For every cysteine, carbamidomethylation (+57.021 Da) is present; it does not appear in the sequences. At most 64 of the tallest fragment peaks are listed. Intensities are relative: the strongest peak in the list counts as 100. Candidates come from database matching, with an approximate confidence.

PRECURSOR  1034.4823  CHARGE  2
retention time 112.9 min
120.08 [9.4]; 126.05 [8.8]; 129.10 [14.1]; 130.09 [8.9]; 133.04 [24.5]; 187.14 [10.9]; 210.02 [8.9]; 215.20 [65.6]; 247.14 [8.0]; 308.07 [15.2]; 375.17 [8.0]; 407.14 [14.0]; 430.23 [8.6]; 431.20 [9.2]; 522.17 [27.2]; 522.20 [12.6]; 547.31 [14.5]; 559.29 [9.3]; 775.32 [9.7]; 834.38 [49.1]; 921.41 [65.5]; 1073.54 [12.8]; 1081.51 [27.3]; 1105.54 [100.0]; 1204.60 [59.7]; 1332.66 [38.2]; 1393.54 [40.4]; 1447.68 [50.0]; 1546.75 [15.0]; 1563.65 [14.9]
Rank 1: TLCM(+15.99)VDGAVALSGDDTN(+0.98)LAK
How sure: 80%
Not ruled out: another sequence or form, probability 20%
Measured neutral mass: 2066.950 Da
Fragment matches: 129.10 y1-H2O | 130.09 y1-NH3 | 133.04 imm C(cam) | 187.14 a2 | 308.07 int. CM(+15.99) | 375.17 b3 | 407.14 int. CM(+15.99)V | 522.17 int. CM(+15.99)VD | 522.20 b4 | 547.31 y5 | 775.32 b7-H2O | 834.38 y8 | 921.41 y9 | 1105.54 y11 | 1204.60 y12 | 1332.66 y14 | 1447.68 y15 | 1546.75 y16

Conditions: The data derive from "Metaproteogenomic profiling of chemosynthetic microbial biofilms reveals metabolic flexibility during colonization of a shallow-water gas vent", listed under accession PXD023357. Sample details: organism: microbial mat metagenome (Epsilon- and Gammaproteobacteria); material: filamentous microbial biofilm; setting: shallow-water marine gas vent, about 3 m depth; extract: total protein, Laemmli buffer and urea, in-gel trypsin digest; method: label-free nanoLC-MS/MS, C18, Q Exactive HF, data-dependent acquisition. Cleavage enzyme: trypsin.